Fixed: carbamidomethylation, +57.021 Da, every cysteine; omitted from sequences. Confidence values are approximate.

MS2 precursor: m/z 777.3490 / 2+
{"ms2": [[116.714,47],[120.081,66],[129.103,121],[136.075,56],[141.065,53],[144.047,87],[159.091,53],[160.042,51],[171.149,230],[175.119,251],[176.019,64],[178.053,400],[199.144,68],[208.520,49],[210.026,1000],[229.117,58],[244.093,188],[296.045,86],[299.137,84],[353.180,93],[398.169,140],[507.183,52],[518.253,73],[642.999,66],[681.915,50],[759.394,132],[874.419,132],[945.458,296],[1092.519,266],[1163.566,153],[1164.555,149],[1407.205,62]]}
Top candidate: GEGM(+15.99)AFADLQEVDR
P(correct): 99%
Calculated mass: 1552.6828 Da
Explained intensity: 33%
Cleavages seen: 8 of 13
Neutral mass: 1552.683 Da
Order not fixed by the main ion series: G1-G3, L9-Q10, E11-D13
Interpreted peaks: y1 at 175.12 | y4 at 518.25 | y6 at 759.39 | y7 at 874.42 | y8 at 945.46 | y9 at 1092.52 | y10 at 1163.57 | b3 at 244.09 | imm F at 120.08

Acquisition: Protease: trypsin. These spectra were measured on Orbitrap Fusion. Multiply charged fragments may be listed at their singly charged m/z, since the data were charge-deconvoluted.